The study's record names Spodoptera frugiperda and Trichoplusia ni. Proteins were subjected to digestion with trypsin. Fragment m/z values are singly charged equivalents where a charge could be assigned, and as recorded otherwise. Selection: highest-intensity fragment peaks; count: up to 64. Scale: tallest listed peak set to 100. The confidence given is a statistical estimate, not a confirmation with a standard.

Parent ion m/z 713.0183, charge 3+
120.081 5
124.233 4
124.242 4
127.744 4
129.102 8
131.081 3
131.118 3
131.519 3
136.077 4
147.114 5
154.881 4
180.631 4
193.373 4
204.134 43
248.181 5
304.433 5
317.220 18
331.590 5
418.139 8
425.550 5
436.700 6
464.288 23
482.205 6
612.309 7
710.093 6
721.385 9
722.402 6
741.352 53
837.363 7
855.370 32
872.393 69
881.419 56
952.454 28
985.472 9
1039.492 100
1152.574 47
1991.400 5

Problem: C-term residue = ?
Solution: K (lysine).

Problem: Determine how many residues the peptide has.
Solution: It has 19 residues.

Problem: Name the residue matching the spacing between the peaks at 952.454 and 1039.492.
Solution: Between the peaks lies a gap of 87.038, matching serine (S), for which the residue mass is 87.032.

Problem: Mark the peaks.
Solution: 1039.492 [y9], 872.393 [b8], 881.419 [y7], 741.352 [b7], 1152.574 [y10], 204.134 [y2], 855.370 [b8-NH3], 952.454 [y8], 464.288 [y4], 317.220 [y3], 721.385 [y6], 985.472 [b9], 129.102 [y1-H2O], 418.139 [C(cam)EQ internal], 612.309 [b6], 147.114 [y1], 120.081 [immonium F]

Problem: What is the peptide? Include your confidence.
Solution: IQGQNAEMLLSAC(cam)EQFLGK
Estimated probability: 0.99
Not ruled out: none